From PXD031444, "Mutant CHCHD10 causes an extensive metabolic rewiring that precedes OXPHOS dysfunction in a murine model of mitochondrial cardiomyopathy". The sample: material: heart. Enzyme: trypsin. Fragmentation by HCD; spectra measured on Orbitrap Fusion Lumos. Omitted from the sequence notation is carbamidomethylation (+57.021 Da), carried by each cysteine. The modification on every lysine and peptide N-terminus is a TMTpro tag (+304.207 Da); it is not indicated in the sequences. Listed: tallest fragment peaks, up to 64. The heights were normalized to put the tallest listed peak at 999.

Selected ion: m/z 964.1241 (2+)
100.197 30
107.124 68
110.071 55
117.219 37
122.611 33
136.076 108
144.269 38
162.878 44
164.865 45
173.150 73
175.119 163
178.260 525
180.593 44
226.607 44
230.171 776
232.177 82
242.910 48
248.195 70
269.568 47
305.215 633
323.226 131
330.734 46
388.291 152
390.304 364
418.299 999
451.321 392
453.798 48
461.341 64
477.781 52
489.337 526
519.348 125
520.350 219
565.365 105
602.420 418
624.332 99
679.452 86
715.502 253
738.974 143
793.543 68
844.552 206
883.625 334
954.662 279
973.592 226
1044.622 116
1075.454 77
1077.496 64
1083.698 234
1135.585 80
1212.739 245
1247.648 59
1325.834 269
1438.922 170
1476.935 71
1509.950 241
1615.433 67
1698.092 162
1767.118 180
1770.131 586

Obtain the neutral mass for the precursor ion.
1926.234 Da [(m/z − 1.00728) × 2].

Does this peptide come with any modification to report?
Negative.

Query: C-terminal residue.
The residue is lysine (K).

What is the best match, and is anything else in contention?
IALLEEAKK [99%]

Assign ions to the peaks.
451.321  y1
883.625  y2
954.662  y3
1083.698  y4
1212.739  y5
1325.834  y6
1438.922  y7
1509.950  y8
418.299  b1
489.337  b2
602.420  b3
715.502  b4
844.552  b5
973.592  b6
1044.622  b7
1476.935  b8
738.974  b8^2
390.304  a1
461.341  a2
305.215  whole tag

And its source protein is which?
Radixin (Rdx, P26043), residues 428 to 436.